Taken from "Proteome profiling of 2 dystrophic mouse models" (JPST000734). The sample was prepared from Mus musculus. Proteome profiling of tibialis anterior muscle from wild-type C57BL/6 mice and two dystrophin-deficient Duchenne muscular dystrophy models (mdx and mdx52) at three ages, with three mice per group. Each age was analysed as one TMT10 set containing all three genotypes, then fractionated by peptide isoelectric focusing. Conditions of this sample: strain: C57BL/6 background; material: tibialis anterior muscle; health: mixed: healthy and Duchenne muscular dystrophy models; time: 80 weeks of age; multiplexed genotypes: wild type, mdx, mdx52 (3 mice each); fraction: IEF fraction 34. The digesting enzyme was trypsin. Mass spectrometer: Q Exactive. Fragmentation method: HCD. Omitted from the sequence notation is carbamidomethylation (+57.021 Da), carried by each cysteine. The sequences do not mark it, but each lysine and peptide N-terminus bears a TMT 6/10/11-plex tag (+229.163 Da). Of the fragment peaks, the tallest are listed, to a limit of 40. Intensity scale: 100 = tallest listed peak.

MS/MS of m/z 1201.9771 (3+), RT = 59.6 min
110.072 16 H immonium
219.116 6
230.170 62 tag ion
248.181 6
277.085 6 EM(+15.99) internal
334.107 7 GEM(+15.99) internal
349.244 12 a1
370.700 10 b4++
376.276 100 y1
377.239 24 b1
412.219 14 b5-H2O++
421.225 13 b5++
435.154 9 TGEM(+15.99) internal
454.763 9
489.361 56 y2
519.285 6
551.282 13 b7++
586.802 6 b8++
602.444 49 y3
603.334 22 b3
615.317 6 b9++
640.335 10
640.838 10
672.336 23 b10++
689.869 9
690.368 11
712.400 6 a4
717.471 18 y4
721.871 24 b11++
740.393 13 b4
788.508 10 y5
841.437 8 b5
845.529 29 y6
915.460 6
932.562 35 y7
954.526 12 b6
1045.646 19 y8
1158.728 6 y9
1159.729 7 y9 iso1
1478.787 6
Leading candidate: FPEHTIM(+15.99)AGNVVTGEM(+15.99)VEELILSGADIIK (0.99)
Mods: oxidation on M7 and oxidation on M16 | Monoisotopic mass: 3602.8982 Da | Precursor mass error: +3.1 ppm | Matched intensity: 89% | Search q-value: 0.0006 | Stretches of unproven order: P2-E3, V12-L20